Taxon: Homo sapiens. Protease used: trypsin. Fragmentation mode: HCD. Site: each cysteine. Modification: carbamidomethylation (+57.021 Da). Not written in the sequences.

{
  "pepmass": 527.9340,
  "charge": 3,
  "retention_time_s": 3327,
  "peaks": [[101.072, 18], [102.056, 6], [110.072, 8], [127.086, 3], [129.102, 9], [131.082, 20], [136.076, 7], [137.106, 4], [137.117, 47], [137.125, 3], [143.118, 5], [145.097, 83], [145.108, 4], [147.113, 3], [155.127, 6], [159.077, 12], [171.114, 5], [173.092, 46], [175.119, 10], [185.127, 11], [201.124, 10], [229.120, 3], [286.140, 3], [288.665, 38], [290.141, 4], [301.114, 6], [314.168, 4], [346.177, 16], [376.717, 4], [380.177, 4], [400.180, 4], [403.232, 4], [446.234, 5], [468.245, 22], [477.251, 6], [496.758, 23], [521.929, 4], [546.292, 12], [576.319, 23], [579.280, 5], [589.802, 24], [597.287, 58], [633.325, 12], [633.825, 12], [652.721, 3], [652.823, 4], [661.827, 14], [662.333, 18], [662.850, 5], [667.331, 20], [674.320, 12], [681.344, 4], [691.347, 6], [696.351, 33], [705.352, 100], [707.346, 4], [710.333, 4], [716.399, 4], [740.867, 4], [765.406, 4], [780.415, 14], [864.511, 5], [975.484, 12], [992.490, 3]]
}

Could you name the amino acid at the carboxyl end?
R, that is, arginine.

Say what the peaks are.
  175.119 y1
  576.319 y5
  288.665 y5^2+
  691.347 y6
  346.177 y6^2+
  446.234 y8^2+
  496.758 y9^2+
  546.292 y10^2+
  589.802 y11^2+
  633.325 y12^2+
  661.827 y13^2+
  705.352 y14^2+
  740.867 y15^2+
  173.092 b2
  674.320 y6-NH3
  975.484 y9-NH3
  652.823 y13-H2O^2+
  696.351 y14-H2O^2+
  145.097 a2
  521.929 prec-H2O^3+
  131.082 int AS-CO
  159.077 int AS
  201.124 int VT
  229.120 int LD
  286.140 int LDG
  633.825 y12^2+ isotope
  662.333 y13^2+ isotope

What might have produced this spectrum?
TASGSSVTSLDGTRSR (prob. 99%)

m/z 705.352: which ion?
mz=705.352; ion=y14^2+; description=the last 14 residues (SGSSVTSLDGTRSR), charge 2+